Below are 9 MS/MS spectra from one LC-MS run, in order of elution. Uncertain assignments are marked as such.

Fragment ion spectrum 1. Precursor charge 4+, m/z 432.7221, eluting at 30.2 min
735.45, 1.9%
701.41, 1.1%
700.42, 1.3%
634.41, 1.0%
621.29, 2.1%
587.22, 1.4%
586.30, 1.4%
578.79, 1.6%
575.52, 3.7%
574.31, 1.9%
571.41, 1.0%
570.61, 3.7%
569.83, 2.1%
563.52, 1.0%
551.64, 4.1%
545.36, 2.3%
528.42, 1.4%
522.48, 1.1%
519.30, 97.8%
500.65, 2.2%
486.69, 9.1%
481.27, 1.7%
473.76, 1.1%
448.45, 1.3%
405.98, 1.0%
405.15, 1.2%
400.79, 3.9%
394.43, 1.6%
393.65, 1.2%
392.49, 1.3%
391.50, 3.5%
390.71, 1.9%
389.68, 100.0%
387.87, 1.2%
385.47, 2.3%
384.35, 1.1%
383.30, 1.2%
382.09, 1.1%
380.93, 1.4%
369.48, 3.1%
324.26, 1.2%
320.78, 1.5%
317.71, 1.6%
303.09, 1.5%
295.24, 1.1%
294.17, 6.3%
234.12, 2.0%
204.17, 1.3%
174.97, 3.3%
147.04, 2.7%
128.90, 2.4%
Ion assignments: none
Possible peptides: unassigned
Measured neutral mass: 1726.859 Da

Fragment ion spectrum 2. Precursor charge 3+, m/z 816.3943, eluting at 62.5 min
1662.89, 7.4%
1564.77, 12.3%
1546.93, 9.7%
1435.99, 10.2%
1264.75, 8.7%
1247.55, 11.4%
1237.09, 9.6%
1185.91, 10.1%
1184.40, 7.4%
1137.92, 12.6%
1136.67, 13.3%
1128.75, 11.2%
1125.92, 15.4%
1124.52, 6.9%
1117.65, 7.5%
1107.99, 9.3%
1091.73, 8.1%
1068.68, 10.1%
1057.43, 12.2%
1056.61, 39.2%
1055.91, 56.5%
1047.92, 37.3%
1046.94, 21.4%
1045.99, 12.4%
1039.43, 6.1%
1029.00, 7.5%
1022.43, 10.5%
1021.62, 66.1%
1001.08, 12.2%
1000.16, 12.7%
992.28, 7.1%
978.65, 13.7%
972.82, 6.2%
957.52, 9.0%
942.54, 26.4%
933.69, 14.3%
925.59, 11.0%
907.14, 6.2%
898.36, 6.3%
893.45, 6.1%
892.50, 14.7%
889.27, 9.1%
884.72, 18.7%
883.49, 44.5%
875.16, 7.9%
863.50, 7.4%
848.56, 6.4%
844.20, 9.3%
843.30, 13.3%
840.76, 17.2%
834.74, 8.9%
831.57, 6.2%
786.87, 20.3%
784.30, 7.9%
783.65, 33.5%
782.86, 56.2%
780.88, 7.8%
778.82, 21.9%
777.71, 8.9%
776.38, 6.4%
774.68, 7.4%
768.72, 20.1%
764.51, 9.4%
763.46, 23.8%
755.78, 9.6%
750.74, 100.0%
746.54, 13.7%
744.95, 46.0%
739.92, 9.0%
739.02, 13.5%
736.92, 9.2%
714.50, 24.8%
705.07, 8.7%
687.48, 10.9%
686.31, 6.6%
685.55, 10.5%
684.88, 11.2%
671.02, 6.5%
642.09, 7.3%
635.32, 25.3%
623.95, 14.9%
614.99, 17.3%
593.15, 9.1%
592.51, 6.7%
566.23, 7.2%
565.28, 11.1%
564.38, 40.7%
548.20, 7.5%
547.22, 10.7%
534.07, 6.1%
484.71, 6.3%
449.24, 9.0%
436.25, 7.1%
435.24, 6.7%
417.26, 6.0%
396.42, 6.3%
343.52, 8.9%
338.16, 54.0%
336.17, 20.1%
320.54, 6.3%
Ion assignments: 338.16 = y(2) | 564.38 = y(4) | 635.32 = y(5) | 763.46 = y(6) | 892.50 = y(7) | 1021.62 = y(8) | 1136.67 = y(9) | 1264.75 = y(10) | 1564.77 = y(13) | 782.86 = y(13)^2 | 840.76 = y(14)^2 | 1000.16 = y(16)^2 | 1056.61 = y(17)^2 | 750.74 = y(18)^3 | 336.17 = b(3) | 883.49 = b(7) | 1068.68 = b(9) | 592.51 = b(10)^2 | 778.82 = b(13)^2 | 843.30 = b(14)^2 | 907.14 = b(15)^2 | 942.54 = b(16)^2 | 1055.91 = b(18)^2 | 547.22 = y(4)-17 | 623.95 = y(10)-18^2 | 831.57 = y(14)-18^2 | 933.69 = b(16)-18^2 | 449.24 = b(4) or y(3)-18 | 705.07 = b(12)-18^2 or y(17)^3 | 565.28 = y(4) iso1 | 764.51 = y(6) iso1 | 893.45 = y(7) iso1 | 1022.43 = y(8) iso1
Possible peptides: {"VVHLYRN(deam)GKDQDEEQAPEYR": 0.95}
Cleavages seen: 14 of 19
Measured neutral mass: 2446.161 Da

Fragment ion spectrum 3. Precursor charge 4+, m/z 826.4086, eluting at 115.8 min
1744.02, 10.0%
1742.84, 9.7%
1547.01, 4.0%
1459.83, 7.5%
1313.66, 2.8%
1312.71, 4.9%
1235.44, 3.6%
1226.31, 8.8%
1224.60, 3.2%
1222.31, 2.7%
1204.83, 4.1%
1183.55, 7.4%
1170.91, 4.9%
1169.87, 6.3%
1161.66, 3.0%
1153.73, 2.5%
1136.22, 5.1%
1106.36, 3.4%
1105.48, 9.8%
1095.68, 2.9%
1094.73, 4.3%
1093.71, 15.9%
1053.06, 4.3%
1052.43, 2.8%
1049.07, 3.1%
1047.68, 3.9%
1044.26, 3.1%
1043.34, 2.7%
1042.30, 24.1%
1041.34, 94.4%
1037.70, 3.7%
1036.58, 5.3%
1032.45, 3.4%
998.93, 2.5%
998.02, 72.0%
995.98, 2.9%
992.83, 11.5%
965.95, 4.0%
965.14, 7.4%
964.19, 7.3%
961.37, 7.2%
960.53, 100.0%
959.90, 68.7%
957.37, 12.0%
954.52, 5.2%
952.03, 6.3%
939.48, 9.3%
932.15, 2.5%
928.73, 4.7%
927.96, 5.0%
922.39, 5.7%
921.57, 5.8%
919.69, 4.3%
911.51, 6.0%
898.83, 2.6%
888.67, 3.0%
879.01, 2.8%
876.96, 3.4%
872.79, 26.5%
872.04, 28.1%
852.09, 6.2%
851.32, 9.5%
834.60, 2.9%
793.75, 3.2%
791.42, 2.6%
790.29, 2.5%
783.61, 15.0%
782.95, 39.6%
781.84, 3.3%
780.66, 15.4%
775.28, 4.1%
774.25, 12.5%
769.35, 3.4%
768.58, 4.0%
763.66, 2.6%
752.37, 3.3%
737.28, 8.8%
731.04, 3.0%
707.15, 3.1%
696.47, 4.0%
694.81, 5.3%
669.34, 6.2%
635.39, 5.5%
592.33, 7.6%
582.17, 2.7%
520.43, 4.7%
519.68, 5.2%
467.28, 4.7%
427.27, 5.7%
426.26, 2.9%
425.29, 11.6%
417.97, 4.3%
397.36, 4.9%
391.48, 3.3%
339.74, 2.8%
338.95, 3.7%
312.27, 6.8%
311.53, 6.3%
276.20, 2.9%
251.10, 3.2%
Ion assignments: none
Possible peptides: unassigned
Measured neutral mass: 3301.605 Da

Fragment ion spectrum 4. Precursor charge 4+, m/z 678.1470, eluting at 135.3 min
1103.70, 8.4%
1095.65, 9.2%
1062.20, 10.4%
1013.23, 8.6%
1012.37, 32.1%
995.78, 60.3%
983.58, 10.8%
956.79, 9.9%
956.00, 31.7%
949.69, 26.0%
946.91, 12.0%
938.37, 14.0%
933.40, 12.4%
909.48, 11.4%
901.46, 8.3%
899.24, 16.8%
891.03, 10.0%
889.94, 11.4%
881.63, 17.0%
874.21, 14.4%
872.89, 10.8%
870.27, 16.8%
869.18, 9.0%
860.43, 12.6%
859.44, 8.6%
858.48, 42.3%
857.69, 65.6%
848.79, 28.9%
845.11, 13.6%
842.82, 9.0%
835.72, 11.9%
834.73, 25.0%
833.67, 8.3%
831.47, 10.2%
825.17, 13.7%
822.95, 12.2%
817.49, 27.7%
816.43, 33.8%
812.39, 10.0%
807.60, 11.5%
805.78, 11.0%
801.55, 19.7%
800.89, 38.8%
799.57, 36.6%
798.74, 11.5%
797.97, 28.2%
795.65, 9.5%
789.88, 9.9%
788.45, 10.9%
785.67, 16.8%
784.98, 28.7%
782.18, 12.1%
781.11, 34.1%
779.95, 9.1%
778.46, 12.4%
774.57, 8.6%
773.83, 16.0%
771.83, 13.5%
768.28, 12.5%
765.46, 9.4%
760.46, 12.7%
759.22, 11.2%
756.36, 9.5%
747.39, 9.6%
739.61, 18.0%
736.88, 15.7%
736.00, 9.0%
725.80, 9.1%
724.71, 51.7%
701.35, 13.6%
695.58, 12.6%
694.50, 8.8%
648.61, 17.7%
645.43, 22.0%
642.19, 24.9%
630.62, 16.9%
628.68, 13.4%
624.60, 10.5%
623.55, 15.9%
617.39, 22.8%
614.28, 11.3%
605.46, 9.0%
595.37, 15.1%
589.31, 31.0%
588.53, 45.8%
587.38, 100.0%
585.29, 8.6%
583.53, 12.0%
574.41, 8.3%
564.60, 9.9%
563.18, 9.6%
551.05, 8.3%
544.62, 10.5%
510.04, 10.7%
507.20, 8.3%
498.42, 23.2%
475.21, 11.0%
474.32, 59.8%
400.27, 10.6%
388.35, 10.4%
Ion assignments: 474.32 = y(4) | 587.38 = y(5) | 799.57 = y(7) | 995.78 = y(9) | 768.28 = y(14)^2 | 938.37 = y(17)^2 | 949.69 = b(8) | 800.89 = b(14)^2 | 857.69 = b(15)^2 | 956.00 = b(17)^2 | 1012.37 = b(18)^2 | 816.43 = y(15)^2 or b(7)-18 | 475.21 = y(4) iso1 | 588.53 = y(5) iso1
Possible peptides: {"NELHNLLDKPQLQGIPVLVLGNKR as its M+1 isotope": 0.80}
Measured neutral mass: 2708.559 Da (M+1 peak)

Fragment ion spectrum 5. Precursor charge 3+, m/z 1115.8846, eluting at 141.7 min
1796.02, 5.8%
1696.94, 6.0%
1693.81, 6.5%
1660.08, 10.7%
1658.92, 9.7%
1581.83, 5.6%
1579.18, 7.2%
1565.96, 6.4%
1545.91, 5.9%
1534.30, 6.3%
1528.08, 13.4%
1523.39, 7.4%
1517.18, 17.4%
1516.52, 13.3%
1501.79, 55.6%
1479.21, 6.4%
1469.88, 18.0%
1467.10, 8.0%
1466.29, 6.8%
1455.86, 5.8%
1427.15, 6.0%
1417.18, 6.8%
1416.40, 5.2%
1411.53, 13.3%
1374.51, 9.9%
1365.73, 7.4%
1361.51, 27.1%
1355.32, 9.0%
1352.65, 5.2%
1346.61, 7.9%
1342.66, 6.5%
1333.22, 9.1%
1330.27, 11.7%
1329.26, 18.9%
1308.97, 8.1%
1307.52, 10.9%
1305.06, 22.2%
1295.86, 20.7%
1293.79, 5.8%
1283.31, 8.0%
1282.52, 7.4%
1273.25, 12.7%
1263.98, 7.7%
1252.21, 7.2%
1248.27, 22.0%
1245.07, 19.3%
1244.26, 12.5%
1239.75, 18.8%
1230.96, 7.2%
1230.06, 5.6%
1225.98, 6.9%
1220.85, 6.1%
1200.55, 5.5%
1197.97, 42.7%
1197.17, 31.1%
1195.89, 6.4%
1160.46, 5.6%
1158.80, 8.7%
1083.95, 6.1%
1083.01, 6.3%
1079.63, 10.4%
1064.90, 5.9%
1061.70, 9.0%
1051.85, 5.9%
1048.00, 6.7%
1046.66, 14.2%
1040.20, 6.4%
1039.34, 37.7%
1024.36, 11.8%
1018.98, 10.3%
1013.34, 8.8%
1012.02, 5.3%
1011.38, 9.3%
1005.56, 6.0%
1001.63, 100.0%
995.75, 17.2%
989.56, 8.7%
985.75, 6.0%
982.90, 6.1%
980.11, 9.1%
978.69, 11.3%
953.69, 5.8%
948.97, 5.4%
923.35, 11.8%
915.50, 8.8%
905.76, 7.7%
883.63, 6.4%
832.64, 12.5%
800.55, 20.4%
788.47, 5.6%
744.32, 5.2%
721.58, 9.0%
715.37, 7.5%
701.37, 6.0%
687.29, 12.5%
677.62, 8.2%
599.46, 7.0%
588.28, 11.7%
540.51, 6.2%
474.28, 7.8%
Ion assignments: 588.28 = y(5) | 701.37 = y(6) | 800.55 = y(7) | 915.50 = y(8) | 1545.91 = y(14) | 1658.92 = y(15) | 1796.02 = y(16) | 1197.97 = y(21)^2 | 1305.06 = y(23)^2 | 1411.53 = y(25)^2 | 1517.18 = y(27)^2 | 1239.75 = y(22)-18^2 | 1660.08 = y(15) iso1
Possible peptides: {"TPDPNVLLTPQ(deam)EEDHLEGDTEVDVIAEQLK": 0.70, "TPDPNVLLTPQEEDHLEGDTEVDVIAEQLK as its M+1 isotope": 0.20}
Measured neutral mass: 3344.632 Da

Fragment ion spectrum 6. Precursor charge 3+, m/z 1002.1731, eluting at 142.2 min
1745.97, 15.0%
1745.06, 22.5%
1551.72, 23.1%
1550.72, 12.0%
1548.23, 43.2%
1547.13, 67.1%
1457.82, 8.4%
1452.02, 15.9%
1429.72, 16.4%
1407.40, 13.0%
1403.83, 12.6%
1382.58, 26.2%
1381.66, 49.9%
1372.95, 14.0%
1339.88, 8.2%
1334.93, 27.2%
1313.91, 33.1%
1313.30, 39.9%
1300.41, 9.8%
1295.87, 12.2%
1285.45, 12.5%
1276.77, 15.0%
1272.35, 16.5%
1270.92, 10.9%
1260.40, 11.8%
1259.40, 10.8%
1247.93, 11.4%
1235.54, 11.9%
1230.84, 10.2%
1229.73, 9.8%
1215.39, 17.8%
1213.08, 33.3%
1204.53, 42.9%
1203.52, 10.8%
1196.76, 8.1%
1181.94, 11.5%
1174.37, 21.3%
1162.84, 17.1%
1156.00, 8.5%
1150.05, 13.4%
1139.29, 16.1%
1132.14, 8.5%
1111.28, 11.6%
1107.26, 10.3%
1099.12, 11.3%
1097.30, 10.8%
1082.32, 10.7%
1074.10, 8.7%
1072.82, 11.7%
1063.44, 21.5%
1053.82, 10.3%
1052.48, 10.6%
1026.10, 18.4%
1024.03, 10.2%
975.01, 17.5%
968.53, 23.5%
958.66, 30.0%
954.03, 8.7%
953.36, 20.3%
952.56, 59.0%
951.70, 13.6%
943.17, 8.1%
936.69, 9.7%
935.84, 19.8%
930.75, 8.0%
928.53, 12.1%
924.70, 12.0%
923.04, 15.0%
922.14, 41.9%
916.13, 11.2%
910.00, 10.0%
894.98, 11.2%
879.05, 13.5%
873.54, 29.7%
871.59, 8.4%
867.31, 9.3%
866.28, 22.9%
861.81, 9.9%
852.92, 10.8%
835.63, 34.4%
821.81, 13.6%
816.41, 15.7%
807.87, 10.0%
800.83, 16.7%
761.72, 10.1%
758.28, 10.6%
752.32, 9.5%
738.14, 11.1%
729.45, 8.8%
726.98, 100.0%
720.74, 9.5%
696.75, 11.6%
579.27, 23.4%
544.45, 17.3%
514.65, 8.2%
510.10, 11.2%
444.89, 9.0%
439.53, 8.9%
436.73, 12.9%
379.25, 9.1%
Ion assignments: 544.45 = y(5) | 1247.93 = y(11) | 1334.93 = y(12) | 1547.13 = y(14) | 1745.06 = y(16) | 1162.84 = y(21)^2 | 1213.08 = y(22)^2 | 1313.30 = y(24)^2 | 1381.66 = y(25)^2 | 379.25 = b(3) | 1457.82 = b(13) | 729.45 = b(13)^2 | 835.63 = b(15)^2 | 879.05 = b(16)^2 | 1204.53 = y(22)-18^2 | 1339.88 = b(12)-17 | 1063.44 = y(19)^2 or b(19)-18^2 | 1230.84 = b(22)^2 or y(11)-17 | 1372.95 = b(25)^2 or y(25)-18^2 | 1548.23 = y(14) iso1 | 1745.97 = y(16) iso1
Possible peptides: {"IQHSITAQDHQPTPDSC(cam)IISMVVGQLK as its M+1 isotope": 0.75, "IQ(deam)HSITAQDHQPTPDSC(cam)IISMVVGQLK": 0.10}
Measured neutral mass: 3003.497 Da (M+1 peak)

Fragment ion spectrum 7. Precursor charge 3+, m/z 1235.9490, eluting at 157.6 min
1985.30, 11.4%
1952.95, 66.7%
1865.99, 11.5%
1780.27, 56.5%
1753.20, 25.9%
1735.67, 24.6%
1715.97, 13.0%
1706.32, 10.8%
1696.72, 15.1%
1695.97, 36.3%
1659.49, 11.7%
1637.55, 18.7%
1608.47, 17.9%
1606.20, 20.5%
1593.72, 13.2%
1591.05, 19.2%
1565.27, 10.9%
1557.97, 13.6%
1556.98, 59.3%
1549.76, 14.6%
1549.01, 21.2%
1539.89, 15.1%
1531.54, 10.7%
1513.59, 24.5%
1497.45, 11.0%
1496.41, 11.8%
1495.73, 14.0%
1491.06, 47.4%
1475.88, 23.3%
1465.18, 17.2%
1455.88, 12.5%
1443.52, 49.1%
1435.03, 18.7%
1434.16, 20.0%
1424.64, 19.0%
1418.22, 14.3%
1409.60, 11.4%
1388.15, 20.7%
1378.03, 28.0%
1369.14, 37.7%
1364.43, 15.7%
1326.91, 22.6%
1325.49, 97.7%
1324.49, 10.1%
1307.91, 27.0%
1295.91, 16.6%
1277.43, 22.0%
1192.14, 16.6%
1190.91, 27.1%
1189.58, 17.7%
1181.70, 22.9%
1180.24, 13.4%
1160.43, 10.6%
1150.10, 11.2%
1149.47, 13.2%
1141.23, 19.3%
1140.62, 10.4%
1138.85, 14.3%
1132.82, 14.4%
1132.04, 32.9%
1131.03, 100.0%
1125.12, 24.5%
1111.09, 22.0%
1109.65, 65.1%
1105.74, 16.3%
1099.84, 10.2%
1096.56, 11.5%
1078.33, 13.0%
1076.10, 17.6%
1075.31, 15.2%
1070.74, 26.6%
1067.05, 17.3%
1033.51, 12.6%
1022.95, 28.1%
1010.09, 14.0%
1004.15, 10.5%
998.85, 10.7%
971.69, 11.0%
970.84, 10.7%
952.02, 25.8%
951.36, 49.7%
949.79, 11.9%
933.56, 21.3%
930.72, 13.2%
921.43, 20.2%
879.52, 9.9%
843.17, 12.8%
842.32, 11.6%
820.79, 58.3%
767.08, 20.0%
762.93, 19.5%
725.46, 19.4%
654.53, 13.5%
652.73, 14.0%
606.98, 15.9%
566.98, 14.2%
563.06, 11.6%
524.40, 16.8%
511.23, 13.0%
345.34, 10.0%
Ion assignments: 820.79 = y(7) | 1109.65 = y(10) | 1325.49 = y(12) | 1424.64 = y(13) | 1495.73 = y(14) | 1865.99 = y(17) | 1075.31 = y(20)^2 | 1491.06 = y(27)^2 | 1695.97 = y(31)^2 | 1131.03 = y(31)^3 | 725.46 = b(7) | 1409.60 = b(13) | 1556.98 = b(14) | 1105.74 = b(20)^2 | 1141.23 = b(21)^2 | 1190.91 = b(22)^2 | 1443.52 = b(27)^2 | 1608.47 = b(30)^2 | 1780.27 = b(33)^2 | 951.36 = y(8) or b(9) | 1378.03 = y(25)^2 or b(26)^2 | 1434.16 = y(26)^2 or b(27)-18^2 | 1952.95 = y(18) or b(18) | 1557.97 = b(14) iso1
Possible peptides: {"GQEPPTDILKQDSFPVSLEQAVTDSAMTTQTLEK as its M+1 isotope": 0.80}
Measured neutral mass: 3704.825 Da (M+1 peak)

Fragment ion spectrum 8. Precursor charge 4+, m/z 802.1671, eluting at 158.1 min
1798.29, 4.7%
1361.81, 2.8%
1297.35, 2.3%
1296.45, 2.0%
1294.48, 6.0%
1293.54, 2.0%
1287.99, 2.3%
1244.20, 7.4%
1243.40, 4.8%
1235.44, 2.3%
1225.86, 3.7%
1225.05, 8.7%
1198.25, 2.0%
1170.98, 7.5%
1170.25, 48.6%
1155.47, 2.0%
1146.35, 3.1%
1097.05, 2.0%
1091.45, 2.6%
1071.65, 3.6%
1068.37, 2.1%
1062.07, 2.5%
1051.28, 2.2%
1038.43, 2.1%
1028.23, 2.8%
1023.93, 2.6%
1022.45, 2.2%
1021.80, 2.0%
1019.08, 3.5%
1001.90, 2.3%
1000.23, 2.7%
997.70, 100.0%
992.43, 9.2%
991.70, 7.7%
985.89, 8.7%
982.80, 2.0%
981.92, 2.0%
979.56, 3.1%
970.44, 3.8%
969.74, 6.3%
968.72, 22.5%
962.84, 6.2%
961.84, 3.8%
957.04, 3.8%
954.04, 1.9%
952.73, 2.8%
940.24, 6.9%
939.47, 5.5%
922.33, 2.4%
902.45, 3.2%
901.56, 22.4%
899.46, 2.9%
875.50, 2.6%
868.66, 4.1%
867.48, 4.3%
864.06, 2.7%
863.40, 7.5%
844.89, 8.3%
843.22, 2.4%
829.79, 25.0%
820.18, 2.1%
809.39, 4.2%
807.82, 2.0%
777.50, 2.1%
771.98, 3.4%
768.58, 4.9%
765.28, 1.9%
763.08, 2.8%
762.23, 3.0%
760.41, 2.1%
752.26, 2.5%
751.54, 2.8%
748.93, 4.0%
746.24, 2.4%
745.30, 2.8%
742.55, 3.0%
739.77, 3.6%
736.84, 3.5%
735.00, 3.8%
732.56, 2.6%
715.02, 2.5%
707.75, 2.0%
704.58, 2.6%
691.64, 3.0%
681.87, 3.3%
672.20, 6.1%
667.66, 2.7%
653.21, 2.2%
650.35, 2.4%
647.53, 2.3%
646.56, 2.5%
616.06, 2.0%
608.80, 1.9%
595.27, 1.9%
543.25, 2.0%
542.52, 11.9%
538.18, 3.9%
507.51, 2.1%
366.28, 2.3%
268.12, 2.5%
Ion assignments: 997.70 = y(9) | 844.89 = y(16)^2 | 901.56 = y(17)^2 | 1170.25 = y(22)^2 | 829.79 = y(23)^3 | 968.72 = y(27)^3 | 867.48 = b(8) | 979.56 = y(9)-18
Possible peptides: {"SQSSNDTFPTAMHIAAAIEVHEVLLPGLQ(deam)K": 0.40}
Measured neutral mass: 3204.639 Da

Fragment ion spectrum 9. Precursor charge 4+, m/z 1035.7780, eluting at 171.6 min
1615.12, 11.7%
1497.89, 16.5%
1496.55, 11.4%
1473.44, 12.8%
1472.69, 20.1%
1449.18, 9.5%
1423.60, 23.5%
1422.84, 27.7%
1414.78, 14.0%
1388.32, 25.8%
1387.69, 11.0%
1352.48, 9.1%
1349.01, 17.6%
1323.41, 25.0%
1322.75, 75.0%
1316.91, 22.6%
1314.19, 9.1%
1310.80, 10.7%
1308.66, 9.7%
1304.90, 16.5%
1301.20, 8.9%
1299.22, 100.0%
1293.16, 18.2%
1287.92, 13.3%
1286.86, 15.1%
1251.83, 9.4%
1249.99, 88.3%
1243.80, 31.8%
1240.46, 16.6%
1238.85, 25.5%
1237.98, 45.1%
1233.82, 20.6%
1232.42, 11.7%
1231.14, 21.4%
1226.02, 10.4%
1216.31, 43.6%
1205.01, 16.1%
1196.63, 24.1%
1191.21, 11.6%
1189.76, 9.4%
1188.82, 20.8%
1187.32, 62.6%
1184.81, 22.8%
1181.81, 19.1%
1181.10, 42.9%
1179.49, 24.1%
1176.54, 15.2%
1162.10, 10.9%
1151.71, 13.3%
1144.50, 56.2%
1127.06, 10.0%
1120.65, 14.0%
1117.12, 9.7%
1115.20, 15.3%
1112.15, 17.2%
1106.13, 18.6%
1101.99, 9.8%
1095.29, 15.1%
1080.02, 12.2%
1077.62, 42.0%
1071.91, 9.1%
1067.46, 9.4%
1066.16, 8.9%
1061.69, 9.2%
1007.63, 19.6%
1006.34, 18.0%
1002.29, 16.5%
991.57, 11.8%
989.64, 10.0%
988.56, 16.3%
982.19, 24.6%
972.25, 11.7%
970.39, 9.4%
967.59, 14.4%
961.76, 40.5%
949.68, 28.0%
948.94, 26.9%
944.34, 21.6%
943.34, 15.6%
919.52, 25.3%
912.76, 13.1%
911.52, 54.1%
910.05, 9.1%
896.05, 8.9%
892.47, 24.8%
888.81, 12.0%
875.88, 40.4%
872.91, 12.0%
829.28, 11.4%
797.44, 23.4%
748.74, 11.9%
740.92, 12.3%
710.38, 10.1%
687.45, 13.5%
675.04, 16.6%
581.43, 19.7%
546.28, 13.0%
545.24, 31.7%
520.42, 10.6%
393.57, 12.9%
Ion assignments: 581.43 = y(5) | 710.38 = y(6) | 797.44 = y(7) | 911.52 = y(8) | 1196.63 = y(11) | 1322.75 = y(25)^2 | 1120.65 = b(11) | 1308.66 = b(24)^2 | 1352.48 = b(25)^2 | 1472.69 = b(28)^2 | 1187.32 = b(34)^3 | 1216.31 = b(35)^3 | 1249.99 = b(36)^3 | 1299.22 = b(37)^3 | 1007.63 = b(10) or y(28)^3 | 1077.62 = b(31)^3 or y(10)-18 | 1144.50 = b(21)^2 or b(33)^3
Possible peptides: {"AALPSHVVTMLDNFPTN(deam)LHPMSQLSAAVTALNSESTFAR": 0.55, "AALPSHVVTMLDNFPTNLHPMSQ(deam)LSAAVTALNSESTFAR": 0.20, "AALPSHVVTMLDNFPTNLHPMSQLSAAVTALNSESTFAR as its M+1 isotope": 0.10, "AALPSHVVTMLDN(deam)FPTNLHPMSQLSAAVTALNSESTFAR": 0.05}
Measured neutral mass: 4139.083 Da

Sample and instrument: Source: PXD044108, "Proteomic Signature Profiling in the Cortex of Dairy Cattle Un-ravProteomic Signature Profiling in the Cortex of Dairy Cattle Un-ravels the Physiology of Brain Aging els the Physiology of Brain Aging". The material is from Bos taurus. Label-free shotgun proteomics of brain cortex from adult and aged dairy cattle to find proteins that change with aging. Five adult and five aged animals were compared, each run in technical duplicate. Peptides were generated by digestion with trypsin. Spectra were recorded on LTQ Orbitrap using CID fragmentation. The fragment scans are low resolution (about ±0.5 m/z).